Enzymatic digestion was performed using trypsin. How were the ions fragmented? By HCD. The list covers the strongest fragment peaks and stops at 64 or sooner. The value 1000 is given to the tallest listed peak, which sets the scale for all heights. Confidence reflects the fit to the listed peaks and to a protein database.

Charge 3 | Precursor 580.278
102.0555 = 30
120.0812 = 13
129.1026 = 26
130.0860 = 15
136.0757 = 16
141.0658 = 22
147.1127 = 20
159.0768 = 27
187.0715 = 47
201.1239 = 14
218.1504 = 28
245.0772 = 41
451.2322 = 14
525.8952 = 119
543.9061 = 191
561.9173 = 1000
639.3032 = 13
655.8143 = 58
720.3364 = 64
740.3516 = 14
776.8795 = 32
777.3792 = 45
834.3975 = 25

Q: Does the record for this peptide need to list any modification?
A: Yes, the peptide is modified: deamidation on Q6.

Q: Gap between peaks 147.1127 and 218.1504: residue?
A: Here the gap is 71.0377, a match for alanine (A) with its residue mass of 71.0371.

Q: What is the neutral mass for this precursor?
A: The expression (m/z − 1.00728) × 3 evaluates to 1737.812 Da.

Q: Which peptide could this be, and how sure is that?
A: ADLEAQ(deam)RDVTYEEAK
Certainty: confident, 99%

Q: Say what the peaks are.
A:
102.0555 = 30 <E immonium>
120.0812 = 13 <?>
129.1026 = 26 <y(1)-H2O>
130.0860 = 15 <y(1)-NH3>
136.0757 = 16 <Y immonium>
141.0658 = 22 <?>
147.1127 = 20 <y(1)>
159.0768 = 27 <a(2)>
187.0715 = 47 <b(2)>
201.1239 = 14 <y(2)-NH3>
218.1504 = 28 <y(2)>
245.0772 = 41 <?>
451.2322 = 14 <?>
525.8952 = 119 <?>
543.9061 = 191 <?>
561.9173 = 1000 <?>
639.3032 = 13 <y(5)>
655.8143 = 58 <y(11)++>
720.3364 = 64 <y(12)++>
740.3516 = 14 <y(6)>
776.8795 = 32 <y(13)++>
777.3792 = 45 <y(13)++ M+1>
834.3975 = 25 <y(14)++>

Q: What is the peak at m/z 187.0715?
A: The peak at m/z 187.0715 is b(2): the first 2 residues (AD), charge 1+.

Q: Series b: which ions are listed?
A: b2.

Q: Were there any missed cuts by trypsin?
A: It contains 1, located after R7.

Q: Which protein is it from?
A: Ras-related protein Rab-14 (RAB14, P61106), residues 126 to 140.